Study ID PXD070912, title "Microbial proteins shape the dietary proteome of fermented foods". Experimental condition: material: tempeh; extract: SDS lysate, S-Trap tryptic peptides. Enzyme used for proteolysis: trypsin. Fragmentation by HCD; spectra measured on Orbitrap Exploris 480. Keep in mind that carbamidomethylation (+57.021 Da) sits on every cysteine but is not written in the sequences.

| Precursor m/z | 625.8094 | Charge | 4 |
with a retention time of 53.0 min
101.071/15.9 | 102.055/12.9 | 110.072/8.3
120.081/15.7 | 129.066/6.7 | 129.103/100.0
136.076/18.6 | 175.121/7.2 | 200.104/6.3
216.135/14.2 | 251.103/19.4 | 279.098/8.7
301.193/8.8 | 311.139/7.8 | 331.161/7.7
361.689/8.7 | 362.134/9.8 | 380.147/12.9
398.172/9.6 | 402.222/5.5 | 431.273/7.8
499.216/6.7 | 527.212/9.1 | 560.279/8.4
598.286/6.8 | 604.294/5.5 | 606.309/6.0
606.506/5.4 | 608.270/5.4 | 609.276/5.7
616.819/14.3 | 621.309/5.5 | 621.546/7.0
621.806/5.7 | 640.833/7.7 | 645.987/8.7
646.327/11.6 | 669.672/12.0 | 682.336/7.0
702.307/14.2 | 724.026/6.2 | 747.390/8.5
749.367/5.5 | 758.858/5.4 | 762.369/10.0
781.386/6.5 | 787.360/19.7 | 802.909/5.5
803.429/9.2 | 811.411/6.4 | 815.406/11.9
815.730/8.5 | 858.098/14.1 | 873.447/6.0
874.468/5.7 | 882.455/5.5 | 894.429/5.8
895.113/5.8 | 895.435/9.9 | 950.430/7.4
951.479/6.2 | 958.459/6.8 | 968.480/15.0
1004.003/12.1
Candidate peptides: {"SKDYAGDAAQNVKDYASDAVQKR": "99%"}
Modified residues: none
Theoretical neutral mass: 2499.1990 Da
Error: +3.8 ppm
Matched intensity: 35%
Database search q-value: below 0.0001
Precursor neutral mass: 2499.208 Da
Order not fixed by the main ion series: S1-K2, G6-D7, N11-V12, K13-Y15, S17-D18, A19-V20, Q21-K22
Peak annotations: y1 = 175.12, y3 = 431.27, y5++ = 301.19, y7 = 803.43, y7++ = 402.22, y8 = 874.47, y11++ = 640.83, y13++ = 747.39, y14++ = 811.41, y16++ = 882.46, y18++ = 968.48, y18+++ = 645.99, y19++ = 1004.00, y19+++ = 669.67, y20+++ = 724.03, y21+++ = 762.37, b2 = 216.14, b3 = 331.16, b18++ = 950.43, y14-NH3++ = 802.91, y16-H2O++ = 873.45, parent-H2O++++ = 621.31, parent-NH3++++ = 621.55, imm. Q = 101.07, imm. Y = 136.08, y18+++ isotope = 646.33